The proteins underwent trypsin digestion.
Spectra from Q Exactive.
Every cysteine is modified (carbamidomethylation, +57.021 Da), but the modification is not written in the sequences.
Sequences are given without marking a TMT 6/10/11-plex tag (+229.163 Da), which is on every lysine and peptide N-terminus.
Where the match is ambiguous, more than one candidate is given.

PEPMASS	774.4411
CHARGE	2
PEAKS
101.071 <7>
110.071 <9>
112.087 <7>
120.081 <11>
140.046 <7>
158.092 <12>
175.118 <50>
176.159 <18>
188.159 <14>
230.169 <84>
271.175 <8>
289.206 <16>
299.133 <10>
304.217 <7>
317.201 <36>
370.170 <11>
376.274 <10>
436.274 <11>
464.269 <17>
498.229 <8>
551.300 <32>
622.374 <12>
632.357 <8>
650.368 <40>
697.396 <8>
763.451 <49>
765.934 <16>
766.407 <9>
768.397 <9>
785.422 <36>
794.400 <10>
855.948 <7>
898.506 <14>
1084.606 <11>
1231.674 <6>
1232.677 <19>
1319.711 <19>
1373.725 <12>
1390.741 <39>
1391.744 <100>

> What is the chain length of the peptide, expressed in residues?
The peptide is 12 residues long.

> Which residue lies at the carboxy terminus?
R, that is, arginine.

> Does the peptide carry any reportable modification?
No, none.

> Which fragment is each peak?
y1 (175.118); y7 (785.422); y8 (898.506); y10 (1084.606); y11 (1231.674); b1 (317.201); b2 (464.269); b3 (551.300); b4 (650.368); b5 (763.451); y1-NH3 (158.092); y2-NH3 (271.175); y7-NH3 (768.397); b4-H2O (632.357); a1 (289.206); a2 (436.274); a4 (622.374); internal PSN (299.133); internal PSNA (370.170); internal PSNAQ (498.229); imm(Q) (101.071); imm(R-NH3) (112.087); imm(F) (120.081); intact tag (230.169)

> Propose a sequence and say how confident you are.
SFSVLPSNAQLR (almost certain)

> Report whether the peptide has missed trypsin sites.
No, none.

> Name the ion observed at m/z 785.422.
Ion: y7. m/z: 785.422. Corresponds to the last 7 residues (PSNAQLR), charge 1+.